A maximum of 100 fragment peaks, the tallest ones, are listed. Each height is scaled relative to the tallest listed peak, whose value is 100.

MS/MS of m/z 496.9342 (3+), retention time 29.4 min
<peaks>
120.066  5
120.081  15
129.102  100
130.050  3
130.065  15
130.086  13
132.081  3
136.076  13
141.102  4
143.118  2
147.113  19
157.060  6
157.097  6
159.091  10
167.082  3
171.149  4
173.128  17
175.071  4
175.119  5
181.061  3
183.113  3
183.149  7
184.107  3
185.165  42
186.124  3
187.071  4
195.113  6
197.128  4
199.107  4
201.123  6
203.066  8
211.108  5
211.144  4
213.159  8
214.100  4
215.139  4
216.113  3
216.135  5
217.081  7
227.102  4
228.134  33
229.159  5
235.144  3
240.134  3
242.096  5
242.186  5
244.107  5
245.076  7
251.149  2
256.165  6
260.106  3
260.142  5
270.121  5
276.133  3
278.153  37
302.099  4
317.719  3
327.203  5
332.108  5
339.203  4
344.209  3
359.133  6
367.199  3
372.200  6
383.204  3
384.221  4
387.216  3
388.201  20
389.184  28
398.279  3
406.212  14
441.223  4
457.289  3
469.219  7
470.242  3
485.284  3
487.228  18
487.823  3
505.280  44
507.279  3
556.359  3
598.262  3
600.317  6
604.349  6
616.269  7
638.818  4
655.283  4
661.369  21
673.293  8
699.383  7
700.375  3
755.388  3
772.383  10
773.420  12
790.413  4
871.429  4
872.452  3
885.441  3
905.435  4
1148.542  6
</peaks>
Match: VIKGWDEGVVQMK, confident
Molecular formula: C67H109N17O19S | Monoisotopic mass: 1487.7806 Da | Precursor mass error: +0.1 ppm | Explained intensity: 54% | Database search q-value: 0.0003 | Observed mass: 1487.781 Da | Order taken from the database: V1-I2
Fragment matches:
147.113	y1+
278.153	y2+
406.212	y3+
505.280	y4+
604.349	y5+
661.369	y6+
790.413	y7+
905.435	y8+
1148.542	y10+
638.818	y11++
213.159	b2+
398.279	b4+
699.383	b6+
885.441	b8+
129.102	y1-H2O+
130.086	y1-NH3+
260.142	y2-H2O+
388.201	y3-H2O+
389.184	y3-NH3+
185.165	a2+
256.165	int(GVV)
302.099	int(DEG)
327.203	int(VVQ)
359.133	int(GWD)
372.200	int(KGW)
384.221	int(GVVQ)
485.284	int(IKGW)
487.228	int(KGWD)
159.091	imm(W)

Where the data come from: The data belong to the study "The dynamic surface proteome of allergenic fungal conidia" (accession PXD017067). The sample: organism: Alternaria alternata; material: resting conidia. Enzymatic digestion was performed using trypsin. Run on Q Exactive.